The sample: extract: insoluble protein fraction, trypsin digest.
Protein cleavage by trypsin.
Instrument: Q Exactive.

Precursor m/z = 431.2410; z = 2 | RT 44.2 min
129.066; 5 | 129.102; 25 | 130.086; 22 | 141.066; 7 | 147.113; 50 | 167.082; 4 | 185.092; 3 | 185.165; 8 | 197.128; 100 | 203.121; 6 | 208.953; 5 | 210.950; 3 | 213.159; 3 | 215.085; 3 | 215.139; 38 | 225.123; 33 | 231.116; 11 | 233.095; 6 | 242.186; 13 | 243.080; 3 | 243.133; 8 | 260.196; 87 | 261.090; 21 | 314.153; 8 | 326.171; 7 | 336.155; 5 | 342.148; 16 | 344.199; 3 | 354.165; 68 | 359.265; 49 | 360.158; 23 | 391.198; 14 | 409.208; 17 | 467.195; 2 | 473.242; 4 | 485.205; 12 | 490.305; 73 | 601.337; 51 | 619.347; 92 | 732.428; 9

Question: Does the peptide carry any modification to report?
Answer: No, nothing to report.

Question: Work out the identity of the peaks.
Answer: 147.113 y1, 260.196 y2, 359.265 y3, 490.305 y4, 619.347 y5, 732.428 y6, 243.133 b2, 129.102 y1-H2O, 130.086 y1-NH3, 242.186 y2-H2O, 601.337 y5-H2O, 225.123 b2-H2O, 354.165 b3-H2O, 485.205 b4-H2O, 215.139 a2, 185.165 VL-CO internal, 203.121 MV-CO internal, 213.159 VL internal, 231.116 MV internal, 233.095 EM-CO internal, 243.080 EM-H2O internal, 261.090 EM internal, 342.148 EMV-H2O internal, 344.199 MVL internal, 360.158 EMV internal, 473.242 LEMV internal

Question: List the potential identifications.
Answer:
1. ELEMVLK	99%

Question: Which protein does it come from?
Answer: UTP--glucose-1-phosphate uridylyltransferase (gtaB, Q99RD4), residues 73 to 79.

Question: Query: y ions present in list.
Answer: y1, y2, y3, y4, y5 and y6.